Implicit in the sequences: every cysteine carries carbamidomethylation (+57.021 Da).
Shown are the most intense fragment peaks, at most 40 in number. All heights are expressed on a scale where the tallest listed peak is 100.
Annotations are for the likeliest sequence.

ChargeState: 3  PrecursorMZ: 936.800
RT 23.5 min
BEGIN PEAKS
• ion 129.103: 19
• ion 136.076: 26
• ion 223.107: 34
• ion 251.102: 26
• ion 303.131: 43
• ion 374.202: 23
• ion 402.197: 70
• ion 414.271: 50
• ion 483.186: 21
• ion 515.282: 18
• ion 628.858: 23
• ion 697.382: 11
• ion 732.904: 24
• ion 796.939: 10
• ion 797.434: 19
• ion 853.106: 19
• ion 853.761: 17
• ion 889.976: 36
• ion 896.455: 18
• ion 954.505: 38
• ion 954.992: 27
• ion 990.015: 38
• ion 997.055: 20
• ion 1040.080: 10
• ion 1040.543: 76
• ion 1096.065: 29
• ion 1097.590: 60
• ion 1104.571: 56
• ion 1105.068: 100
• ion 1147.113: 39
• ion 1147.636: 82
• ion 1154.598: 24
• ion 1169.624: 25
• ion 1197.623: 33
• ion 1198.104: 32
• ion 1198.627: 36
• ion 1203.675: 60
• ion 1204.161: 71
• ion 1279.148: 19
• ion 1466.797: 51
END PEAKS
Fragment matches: y11++ (628.86), y12++ (697.38), y13++ (732.90), y14++ (796.94), y15++ (889.98), y16++ (954.51), y17++ (990.02), y18++ (1040.54), y19++ (1104.57), y21++ (1197.62), y22++ (1279.15), y22+++ (853.11), b2 (251.10), y9-NH3++ (515.28), y19-NH3++ (1096.07), b4-H2O (483.19), a2 (223.11), immonium Y (136.08), y14++ isotope (797.43), y19++ isotope (1105.07)
Peptide candidates:
1. SYYSVQTAEWQAHPLYGSRPTLPR isolated at M+1 90%
Elemental formula: C128H187N35O37 | Monoisotopic mass: 2806.3827 Da | Share of listed intensity explained: 46% | Backbone bonds with an ion: 11 of 23 | Taxon: Homo sapiens | Neutral mass: 2807.378 Da (M+1 peak) | Order not fixed by the main ion series: S1-Y2, S4-V5, P14-R24

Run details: Species of origin: Homo sapiens. The sample: run type: fraction series; strain: HEK293; material: cells; fraction: 18. enzyme=trypsin. Fragmentation = HCD.